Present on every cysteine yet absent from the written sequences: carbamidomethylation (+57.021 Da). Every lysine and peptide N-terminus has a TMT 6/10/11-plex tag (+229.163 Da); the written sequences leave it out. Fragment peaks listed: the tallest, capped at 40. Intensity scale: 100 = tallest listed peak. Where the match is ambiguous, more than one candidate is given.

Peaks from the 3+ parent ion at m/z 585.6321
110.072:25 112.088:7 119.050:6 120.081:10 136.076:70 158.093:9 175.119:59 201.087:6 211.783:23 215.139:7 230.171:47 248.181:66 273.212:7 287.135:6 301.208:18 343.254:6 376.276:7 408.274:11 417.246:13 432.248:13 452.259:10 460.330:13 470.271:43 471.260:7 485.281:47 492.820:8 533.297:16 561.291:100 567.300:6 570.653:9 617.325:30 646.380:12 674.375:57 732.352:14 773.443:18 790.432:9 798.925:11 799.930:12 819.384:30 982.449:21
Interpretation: AMEIVYSDAELER (confidence 99%)
PTMs: only the fixed ones
Formula: C73[13C]4H124N17[15N]O26S
Bond coverage: 10 of 12
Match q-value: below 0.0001
Protein match: Carbamoyl phosphate synthase large chain (carB, Q31QC6)
Taxon: Synechococcus elongatus
Measured neutral mass: 1753.874 Da
Order taken from the database: A9-E10, L11-E12
Labelled peaks: imm. R-NH3 (112.09), imm. Y (136.08), y1-NH3 (158.09), y1 (175.12), internal AE (201.09), whole tag (230.17), a1 (273.21), y2-NH3 (287.14), b1 (301.21), y3 (417.25), b2 (432.25), a3 (533.30), b3 (561.29), y5 (617.33), a4 (646.38), b4 (674.38), y6 (732.35), b5 (773.44), y7 (819.38), y8 (982.45)

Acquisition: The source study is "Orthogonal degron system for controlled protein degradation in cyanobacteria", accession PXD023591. Source organism: Synechococcus elongatus PCC 7942 = FACHB-805. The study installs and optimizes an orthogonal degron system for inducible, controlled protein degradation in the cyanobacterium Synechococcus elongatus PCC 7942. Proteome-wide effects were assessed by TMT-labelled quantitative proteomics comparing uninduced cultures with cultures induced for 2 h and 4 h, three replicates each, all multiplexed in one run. Sample details: strain: PCC 7942; method: TMT labelling, nanoLC-MS/MS Q Exactive HF-X, HCD DDA; mixed conditions: uninduced, 2 h induced, 4 h induced degron system (3 replicates each). Enzyme used for proteolysis: trypsin.